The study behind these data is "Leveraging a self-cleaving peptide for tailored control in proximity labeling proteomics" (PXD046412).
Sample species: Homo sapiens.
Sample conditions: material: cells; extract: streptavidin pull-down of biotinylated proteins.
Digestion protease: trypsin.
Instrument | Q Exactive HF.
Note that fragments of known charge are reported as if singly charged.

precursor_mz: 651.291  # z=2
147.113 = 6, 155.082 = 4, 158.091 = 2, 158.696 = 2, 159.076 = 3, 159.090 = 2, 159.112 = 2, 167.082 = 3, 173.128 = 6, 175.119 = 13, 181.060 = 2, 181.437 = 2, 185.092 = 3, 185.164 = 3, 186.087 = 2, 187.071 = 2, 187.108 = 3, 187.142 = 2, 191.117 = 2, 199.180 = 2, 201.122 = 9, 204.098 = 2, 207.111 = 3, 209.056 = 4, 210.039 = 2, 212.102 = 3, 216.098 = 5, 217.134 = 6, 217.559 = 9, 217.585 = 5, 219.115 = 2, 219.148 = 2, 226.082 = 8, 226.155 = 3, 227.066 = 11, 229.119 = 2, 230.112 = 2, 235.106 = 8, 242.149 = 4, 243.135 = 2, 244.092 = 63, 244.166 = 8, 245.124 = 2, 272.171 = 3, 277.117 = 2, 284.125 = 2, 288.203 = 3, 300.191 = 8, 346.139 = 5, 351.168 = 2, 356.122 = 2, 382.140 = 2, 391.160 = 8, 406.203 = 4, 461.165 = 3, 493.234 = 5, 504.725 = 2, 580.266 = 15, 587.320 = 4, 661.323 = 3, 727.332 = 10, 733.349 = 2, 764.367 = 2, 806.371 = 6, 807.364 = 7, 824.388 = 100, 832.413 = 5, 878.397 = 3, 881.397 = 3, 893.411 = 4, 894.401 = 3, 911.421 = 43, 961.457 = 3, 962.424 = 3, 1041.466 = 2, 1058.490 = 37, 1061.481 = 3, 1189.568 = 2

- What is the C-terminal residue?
  Arginine, i.e. R.

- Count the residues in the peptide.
  The peptide is 12 residues long.

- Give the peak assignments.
  175.119 [y(1)+] | 406.203 [y(4)+] | 493.234 [y(5)+] | 580.266 [y(6)+] | 727.332 [y(7)+] | 824.388 [y(8)+] | 911.421 [y(9)+] | 1058.490 [y(10)+] | 244.092 [b(2)+] | 391.160 [b(3)+] | 158.091 [y(1)-NH3+] | 806.371 [y(8)-H2O+] | 807.364 [y(8)-NH3+] | 893.411 [y(9)-H2O+] | 894.401 [y(9)-NH3+] | 1041.466 [y(10)-NH3+] | 226.082 [b(2)-H2O+] | 227.066 [b(2)-NH3+] | 461.165 [b(4)-NH3+] | 216.098 [a(2)+] | 167.082 [int SP-H2O] | 185.092 [int SP] | 207.111 [int FS-CO] | 235.106 [int FS]

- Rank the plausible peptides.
  DQFSPFSSSSGR (firm)